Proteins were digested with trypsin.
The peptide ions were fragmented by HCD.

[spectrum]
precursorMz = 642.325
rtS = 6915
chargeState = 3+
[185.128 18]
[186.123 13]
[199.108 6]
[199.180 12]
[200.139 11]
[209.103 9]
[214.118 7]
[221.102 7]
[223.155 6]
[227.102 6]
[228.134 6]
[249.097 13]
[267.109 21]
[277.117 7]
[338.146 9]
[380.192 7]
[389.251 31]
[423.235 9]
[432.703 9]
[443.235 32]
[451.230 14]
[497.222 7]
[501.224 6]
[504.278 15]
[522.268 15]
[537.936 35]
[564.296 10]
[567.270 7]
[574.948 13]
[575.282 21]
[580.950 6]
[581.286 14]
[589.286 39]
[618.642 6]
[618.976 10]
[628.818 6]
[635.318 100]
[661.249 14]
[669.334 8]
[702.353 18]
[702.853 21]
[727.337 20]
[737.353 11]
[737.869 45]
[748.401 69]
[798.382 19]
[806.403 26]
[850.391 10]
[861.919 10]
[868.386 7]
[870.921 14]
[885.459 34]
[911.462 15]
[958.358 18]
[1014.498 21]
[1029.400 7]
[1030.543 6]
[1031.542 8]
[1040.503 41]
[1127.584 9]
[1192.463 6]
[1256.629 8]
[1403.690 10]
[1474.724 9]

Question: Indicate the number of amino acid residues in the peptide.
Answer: The peptide has 16 residues.

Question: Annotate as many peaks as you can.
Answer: 389.251 -> y3 +LTR, 504.278 -> y4 +D, 635.318 -> y5 +M, 748.401 -> y6 +I, 885.459 -> y7 +H, 443.235 -> y7^2, 1014.498 -> y8 +E, 1127.584 -> y9 +L, 564.296 -> y9^2, 1256.629 -> y10 +Q(+0.98), 628.818 -> y10^2, 1403.690 -> y11 +F, 702.353 -> y11^2, 1474.724 -> y12 +A, 737.869 -> y12^2, 806.403 -> y13^2 +H, 537.936 -> y13^3, 870.921 -> y14^2 +E, 580.950 -> y14^3, 618.642 -> y15^3 +L, 185.128 -> b2 +AL, 451.230 -> b4 +EH, 522.268 -> b5 +A, 669.334 -> b6 +F, 798.382 -> b7 +Q(+0.98), 911.462 -> b8 +L, 1040.503 -> b9 +E, 589.286 -> b10^2 +H, 186.123 -> y3-18^2, 861.919 -> y14-18^2, 423.235 -> a4, 209.103 -> int. HA, 249.097 -> int. EH-18, 267.109 -> int. EH, 277.117 -> int. FQ(+0.98), 338.146 -> int. EHA, 380.192 -> int. LEH, 618.976 -> y15^3 isotope, 702.853 -> y11^2 isotope

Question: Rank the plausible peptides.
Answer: ALEHAFQ(+0.98)LEHIMDLTR
How sure: 0.99